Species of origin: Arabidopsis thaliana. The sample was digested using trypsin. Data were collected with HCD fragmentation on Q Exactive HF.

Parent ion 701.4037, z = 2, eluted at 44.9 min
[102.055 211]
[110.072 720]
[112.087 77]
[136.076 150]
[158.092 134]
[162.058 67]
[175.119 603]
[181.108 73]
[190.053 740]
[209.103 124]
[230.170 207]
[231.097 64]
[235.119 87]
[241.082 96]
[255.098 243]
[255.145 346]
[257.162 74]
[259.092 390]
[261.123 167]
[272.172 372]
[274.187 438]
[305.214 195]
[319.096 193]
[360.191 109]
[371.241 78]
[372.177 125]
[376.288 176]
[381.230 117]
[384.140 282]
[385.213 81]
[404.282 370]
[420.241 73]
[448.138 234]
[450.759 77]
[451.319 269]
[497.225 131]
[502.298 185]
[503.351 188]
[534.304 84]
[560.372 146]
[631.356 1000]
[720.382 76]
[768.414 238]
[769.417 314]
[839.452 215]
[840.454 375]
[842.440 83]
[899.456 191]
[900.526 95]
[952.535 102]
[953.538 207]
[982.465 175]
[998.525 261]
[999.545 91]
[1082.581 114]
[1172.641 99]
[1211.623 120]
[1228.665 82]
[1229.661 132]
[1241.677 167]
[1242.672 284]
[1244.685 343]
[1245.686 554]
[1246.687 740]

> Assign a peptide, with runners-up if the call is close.
  [TMTpro]-VVGPNEVEVR | secure

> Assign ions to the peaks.
102.055 -> imm E; 112.087 -> imm R-NH3; 158.092 -> y1-NH3; 175.119 -> y1; 257.162 -> y2-NH3; 274.187 -> y2; 305.214 -> cleaved tag; 376.288 -> a1; 404.282 -> b1; 502.298 -> y4; 503.351 -> b2; 560.372 -> b3; 842.440 -> y7; 899.456 -> y8; 998.525 -> y9

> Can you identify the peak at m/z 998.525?
At m/z 998.525: y9, corresponding to the last 9 residues (VGPNEVEVR), charge 1+.

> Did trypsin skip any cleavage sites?
No missed cleavages.

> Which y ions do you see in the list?
y1, y2, y4, y7, y8 and y9.